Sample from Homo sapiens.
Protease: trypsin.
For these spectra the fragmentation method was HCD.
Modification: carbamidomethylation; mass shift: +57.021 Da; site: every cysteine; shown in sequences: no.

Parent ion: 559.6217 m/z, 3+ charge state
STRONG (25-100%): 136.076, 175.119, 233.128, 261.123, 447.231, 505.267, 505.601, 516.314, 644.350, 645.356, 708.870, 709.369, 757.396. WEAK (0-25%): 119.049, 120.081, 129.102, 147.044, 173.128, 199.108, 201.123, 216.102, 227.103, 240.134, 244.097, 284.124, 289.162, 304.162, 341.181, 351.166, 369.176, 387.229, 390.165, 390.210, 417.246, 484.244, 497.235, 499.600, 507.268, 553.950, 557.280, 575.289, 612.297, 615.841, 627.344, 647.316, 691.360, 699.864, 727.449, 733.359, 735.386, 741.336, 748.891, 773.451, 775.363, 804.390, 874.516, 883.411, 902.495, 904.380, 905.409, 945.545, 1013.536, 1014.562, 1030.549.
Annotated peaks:
- y1, 175.119
- y2, 304.162
- y3, 417.246
- y4, 516.314
- y5, 645.356
- y6, 773.451
- y6++, 387.229
- y7, 902.495
- y8, 1030.549
- y10++, 615.841
- y11++, 644.350
- y12++, 708.870
- y13++, 757.396
- y13+++, 505.267
- b2, 261.123
- b3, 390.165
- b7, 775.363
- y5-H2O, 627.344
- y8-NH3, 1013.536
- y8-NH3++, 507.268
- y12-H2O++, 699.864
- a2, 233.128
- precursor-NH3+++, 553.950
- int SL-CO, 173.128
- int PE-CO, 199.108
- int SL, 201.123
- int PE, 227.103
- int PEG, 284.124
- int PEGSL, 484.244
- int PEGSLQ, 612.297
- Imm-Y, 136.076
- y13+++ isotope, 505.601
- y12++ isotope, 709.369
Call: YPEGSLQEKEVLER
Match probability: 0.99
Also possible: none
PTMs: none
Molecular formula: C73H117N19O26
Precursor error: +0.9 ppm
Bond coverage: 12 of 13
Protein: Protein 4.2 (EPB42, P16452)
Residues: 437-450
Organism: Homo sapiens
Residues whose order the peaks leave open: S5-L6